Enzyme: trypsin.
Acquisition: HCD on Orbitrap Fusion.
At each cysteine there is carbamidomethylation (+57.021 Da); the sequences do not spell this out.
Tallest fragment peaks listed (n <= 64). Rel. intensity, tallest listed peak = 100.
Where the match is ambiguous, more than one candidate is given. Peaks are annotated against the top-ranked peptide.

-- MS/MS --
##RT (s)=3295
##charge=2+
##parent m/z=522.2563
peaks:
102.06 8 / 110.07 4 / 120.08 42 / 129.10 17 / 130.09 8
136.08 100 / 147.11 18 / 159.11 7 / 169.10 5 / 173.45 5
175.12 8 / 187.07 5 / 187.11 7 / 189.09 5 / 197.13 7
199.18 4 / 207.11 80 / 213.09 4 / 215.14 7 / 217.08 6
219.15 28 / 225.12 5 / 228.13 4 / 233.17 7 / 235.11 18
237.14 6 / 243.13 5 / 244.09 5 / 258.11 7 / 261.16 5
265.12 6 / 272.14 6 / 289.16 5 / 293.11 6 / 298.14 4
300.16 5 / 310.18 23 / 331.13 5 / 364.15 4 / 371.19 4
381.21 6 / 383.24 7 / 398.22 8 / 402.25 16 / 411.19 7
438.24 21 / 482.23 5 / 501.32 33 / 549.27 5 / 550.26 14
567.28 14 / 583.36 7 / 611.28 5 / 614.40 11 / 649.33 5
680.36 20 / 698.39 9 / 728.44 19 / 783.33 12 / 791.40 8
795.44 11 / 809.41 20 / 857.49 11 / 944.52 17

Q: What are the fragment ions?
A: 147.11 -> y1 +K; 310.18 -> y2 +Y; 381.21 -> y3 +A; 438.24 -> y4 +G; 567.28 -> y5 +E; 680.36 -> y6 +L; 809.41 -> y7 +E; 235.11 -> b2 +AY; 364.15 -> b3 +E; 129.10 -> y1-H2O; 130.09 -> y1-NH3; 549.27 -> y5-H2O; 791.40 -> y7-H2O; 207.11 -> a2; 187.07 -> internal EG; 215.14 -> internal EL-CO; 225.12 -> internal EL-H2O; 243.13 -> internal EL; 258.11 -> internal EGA; 265.12 -> internal YE-CO; 293.11 -> internal YE; 300.16 -> internal LEG; 371.19 -> internal LEGA; 102.06 -> imm E; 136.08 -> imm Y

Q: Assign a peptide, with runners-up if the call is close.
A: AYELEGAYK
Probability: 99%
Close rivals: none close
Probable co-eluting peptide: VSENIVLNR, 2+, precursor 522.30. Ions: 175.12 -> y1; 187.11 -> b2; 289.16 -> y2; 402.25 -> y3; 501.32 -> y4; 614.40 -> y5; 728.44 -> y6; 857.49 -> y7; 944.52 -> y8